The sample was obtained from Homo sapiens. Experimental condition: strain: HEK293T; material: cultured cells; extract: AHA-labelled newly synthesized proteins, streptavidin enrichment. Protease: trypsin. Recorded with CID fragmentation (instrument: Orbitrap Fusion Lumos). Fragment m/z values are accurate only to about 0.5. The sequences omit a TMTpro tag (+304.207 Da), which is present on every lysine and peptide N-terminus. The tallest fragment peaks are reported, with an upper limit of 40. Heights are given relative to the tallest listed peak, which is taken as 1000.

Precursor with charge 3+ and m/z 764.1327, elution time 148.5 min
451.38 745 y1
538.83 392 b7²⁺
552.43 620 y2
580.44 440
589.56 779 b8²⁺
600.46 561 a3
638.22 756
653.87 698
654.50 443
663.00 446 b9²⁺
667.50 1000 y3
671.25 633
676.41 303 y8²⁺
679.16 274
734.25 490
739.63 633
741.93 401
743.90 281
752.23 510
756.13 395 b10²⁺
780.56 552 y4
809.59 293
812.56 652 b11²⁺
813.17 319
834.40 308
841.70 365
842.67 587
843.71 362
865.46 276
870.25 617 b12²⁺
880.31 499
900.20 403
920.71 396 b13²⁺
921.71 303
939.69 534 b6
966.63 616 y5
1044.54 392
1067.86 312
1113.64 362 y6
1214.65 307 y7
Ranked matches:
1. LLPVLVHTFWIDTK	99%
Modified residues: only the fixed ones | Formula: C99[13C]14H178N20[15N]4O25 | Theoretical neutral mass: 2289.3746 Da | Matched intensity: 48% | Cleavages seen: 8 of 13 | Protein match: Metaxin-1 (MTX1, Q13505) | Neutral mass: 2289.376 Da | Residues the ladder does not order: L1-V6